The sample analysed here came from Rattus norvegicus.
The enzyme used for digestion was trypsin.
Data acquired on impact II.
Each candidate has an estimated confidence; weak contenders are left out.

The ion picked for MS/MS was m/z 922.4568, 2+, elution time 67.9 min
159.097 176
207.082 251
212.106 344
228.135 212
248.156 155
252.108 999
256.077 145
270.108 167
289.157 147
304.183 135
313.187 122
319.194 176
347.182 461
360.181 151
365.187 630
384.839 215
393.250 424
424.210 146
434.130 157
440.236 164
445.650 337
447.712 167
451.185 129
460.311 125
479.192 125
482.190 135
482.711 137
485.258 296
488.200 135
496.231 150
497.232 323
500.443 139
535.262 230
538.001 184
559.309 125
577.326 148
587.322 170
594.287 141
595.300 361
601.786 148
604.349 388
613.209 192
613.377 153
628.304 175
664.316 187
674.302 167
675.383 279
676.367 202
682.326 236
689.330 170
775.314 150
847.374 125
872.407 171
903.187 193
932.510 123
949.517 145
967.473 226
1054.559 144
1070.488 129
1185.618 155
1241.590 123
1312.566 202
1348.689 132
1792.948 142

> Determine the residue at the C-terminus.
Lysine [K].

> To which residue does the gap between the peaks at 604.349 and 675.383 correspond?
The match is alanine (A): gap 71.034, residue mass 71.037.

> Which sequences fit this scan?
* HNIMVSTEWAAPNVFK	99%

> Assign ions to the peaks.
252.108 is b2, 365.187 is b3, 347.182 is b3-H2O, 393.250 is y3, 604.349 is y5, 595.300 is b5, 675.383 is y6, 682.326 is b6, 664.316 is b6-H2O, 587.322 is y5-NH3, 447.712 is b8-H2O²⁺, 496.231 is b4, 1348.689 is y12, 932.510 is y8

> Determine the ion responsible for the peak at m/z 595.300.
The peak at m/z 595.300 is assigned to b5, which represents the first 5 residues (HNIMV), charge 1+.

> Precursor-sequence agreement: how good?
Compared with the calculated m/z (922.4616), the error amounts to -5.2 ppm.

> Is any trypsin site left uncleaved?
No missed sites.

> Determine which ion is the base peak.
It is b2 at m/z 252.108: the first 2 residues (HN), charge 1+.